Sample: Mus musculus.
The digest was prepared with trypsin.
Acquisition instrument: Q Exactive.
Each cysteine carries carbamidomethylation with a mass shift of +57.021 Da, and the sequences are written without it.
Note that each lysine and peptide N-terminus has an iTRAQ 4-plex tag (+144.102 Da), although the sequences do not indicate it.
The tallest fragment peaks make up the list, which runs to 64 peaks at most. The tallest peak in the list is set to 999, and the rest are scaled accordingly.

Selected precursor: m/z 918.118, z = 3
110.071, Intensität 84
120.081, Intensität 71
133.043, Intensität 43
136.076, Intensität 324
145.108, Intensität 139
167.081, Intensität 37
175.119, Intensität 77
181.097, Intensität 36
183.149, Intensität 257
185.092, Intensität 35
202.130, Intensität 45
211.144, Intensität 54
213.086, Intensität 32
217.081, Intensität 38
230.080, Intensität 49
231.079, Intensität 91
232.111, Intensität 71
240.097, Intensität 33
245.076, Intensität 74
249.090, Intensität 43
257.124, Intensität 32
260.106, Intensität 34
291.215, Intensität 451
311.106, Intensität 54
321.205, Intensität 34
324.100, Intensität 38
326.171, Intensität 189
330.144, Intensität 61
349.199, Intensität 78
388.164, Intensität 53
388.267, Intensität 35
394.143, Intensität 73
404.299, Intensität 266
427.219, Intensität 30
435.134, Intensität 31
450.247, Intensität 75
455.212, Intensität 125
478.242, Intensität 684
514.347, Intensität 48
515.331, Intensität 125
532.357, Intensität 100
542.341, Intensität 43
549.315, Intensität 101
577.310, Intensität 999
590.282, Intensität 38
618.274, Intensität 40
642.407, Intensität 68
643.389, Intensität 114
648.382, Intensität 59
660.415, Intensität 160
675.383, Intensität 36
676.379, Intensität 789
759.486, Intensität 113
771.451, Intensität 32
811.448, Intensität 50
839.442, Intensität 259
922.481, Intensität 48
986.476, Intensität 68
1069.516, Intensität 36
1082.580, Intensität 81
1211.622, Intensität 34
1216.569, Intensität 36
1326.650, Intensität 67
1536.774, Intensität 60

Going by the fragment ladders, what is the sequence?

Neutral mass 2751.332 Da (precursor m/z 918.118, 3+).

Starting from water plus a proton (19.018), the y series reads from the C-terminus:
y1 291.215: +272.197 = K(+144.10)
y2 404.299: +113.084 = L/I
y3 532.357: +128.058 = Q
y4 660.415: +128.058 = Q
y5 759.486: +99.071 = V
y7 1082.580: +323.094 = tentatively C(+57.02) + Y, order unknown
y8 1211.622: +129.042 = E
y9 1326.650: +115.028 = D
y11 1536.774: +210.124 = tentatively L/I + P, order unknown
Whole peptide (MH+) minus the last y ion: 1215.57 = a gap, left open

Reading the b ions from the N-terminus, with a proton (1.007) as the start:
b1 202.130: +201.123 = G with the terminal +144.10
b2 349.199: +147.069 = F
b3 478.242: +129.043 = E
b4 577.310: +99.068 = V
b5 676.379: +99.069 = V
b6 839.442: +163.063 = Y
b7 986.476: +147.034 = M(+15.99)
b9 1216.569: +230.093 = tentatively E + T, or M + V, order unknown

Combined: GFEVVYM[Oxidation][gap 230.093][gap 210.124]DE[gap 323.094]VQQLK. These steps give only the mass of each gap. L stands for leucine or isoleucine, which have the same mass.

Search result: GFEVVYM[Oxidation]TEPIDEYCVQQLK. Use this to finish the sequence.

230.093: TE, 230.090 by calculation
210.124: PI, 210.137 by calculation
323.094: YC[Carbamidomethyl], 323.094 by calculation
Total: 2751.338 Da calculated, 2751.332 Da from the precursor.

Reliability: firm
What each peak is: 120.08 [imm F] | 133.04 [imm C(cam)] | 136.08 [imm Y] | 145.11 [whole tag] | 183.15 [internal PI-28] | 202.13 [b1] | 211.14 [internal PI] | 217.08 [internal DE-28] | 231.08 [internal M[Oxidation]T-18] | 232.11 [internal CV-28] | 245.08 [internal DE] | 249.09 [internal M[Oxidation]T] | 257.12 [internal QQ] | 260.11 [internal CV] | 291.22 [y1] | 311.11 [internal YM[Oxidation]] | 321.21 [a2] | 324.10 [internal YC] | 326.17 [internal PID] | 349.20 [b2] | 388.16 [internal CVQ] | 404.30 [y2] | 450.25 [a3] | 455.21 [internal EPID] | 478.24 [b3] | 514.35 [y3-18] | 515.33 [y3-17] | 532.36 [y3] | 549.32 [a4] | 577.31 [b4] | 618.27 [internal PIDEY] | 642.41 [y4-18] | 643.39 [y4-17] | 648.38 [a5] | 660.42 [y4] | 676.38 [b5] | 759.49 [y5] | 811.45 [a6] | 839.44 [b6] | 922.48 [b7-64] | 986.48 [b7] | 1069.52 [b8-18] | 1082.58 [y7] | 1211.62 [y8] | 1216.57 [b9] | 1326.65 [y9] | 1536.77 [y11]